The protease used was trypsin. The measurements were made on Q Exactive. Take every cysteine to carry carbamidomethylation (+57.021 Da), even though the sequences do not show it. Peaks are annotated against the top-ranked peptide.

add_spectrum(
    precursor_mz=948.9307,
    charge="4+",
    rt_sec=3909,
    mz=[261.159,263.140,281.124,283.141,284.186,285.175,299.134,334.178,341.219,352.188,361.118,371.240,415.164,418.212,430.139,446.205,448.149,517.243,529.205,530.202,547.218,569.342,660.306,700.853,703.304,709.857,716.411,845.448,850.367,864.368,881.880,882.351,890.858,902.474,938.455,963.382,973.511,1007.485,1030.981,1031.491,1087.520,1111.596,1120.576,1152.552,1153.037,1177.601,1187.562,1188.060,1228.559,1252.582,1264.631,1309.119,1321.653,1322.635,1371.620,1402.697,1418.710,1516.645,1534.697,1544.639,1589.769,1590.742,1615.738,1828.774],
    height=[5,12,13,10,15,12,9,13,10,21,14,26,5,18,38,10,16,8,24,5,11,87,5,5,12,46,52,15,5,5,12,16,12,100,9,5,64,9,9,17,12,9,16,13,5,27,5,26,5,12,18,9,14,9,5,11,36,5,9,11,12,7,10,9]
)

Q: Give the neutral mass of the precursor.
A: The value is 3791.694 Da, the product of (m/z − 1.00728) and 4.

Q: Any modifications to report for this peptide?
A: No modification to report.

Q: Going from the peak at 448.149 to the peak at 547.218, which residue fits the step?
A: The peaks are 99.069 apart, matching valine (V) with residue mass 99.068.

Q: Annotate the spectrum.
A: {"int. FL": 261.159, "y5²⁺": 285.175, "int. PGSG": 299.134, "b3": 361.118, "y3": 371.240, "b4-H2O": 430.139, "int. PGSGF": 446.205, "b4": 448.149, "int. PGSGFA": 517.243, "b5-H2O": 529.205, "b5": 547.218, "y5": 569.342, "b6": 660.306, "y14-H2O²⁺": 700.853, "y14²⁺": 709.857, "y6": 716.411, "y7": 845.448, "b16-NH3²⁺": 882.351, "b16²⁺": 890.858, "y8": 902.474, "b17-H2O²⁺": 963.382, "y9": 973.511, "y10": 1120.576, "y11": 1177.601, "y12": 1264.631, "y13": 1321.653, "y14": 1418.710, "y16": 1589.769}

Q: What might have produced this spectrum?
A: DMNSVIEDMSRDDGNTYFLGNPGSGFAGEFPTPVR, confident

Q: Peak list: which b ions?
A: b3, b4, b5, b6 and b16.

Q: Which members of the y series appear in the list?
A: y3, y5, y6, y7, y8, y9, y10, y11, y12, y13, y14 and y16.

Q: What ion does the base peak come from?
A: At m/z 902.474: y8, corresponding to the last 8 residues (GEFPTPVR), charge 1+.

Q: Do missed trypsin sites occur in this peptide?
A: The missed-cleavage count is 1, with no cut after R11.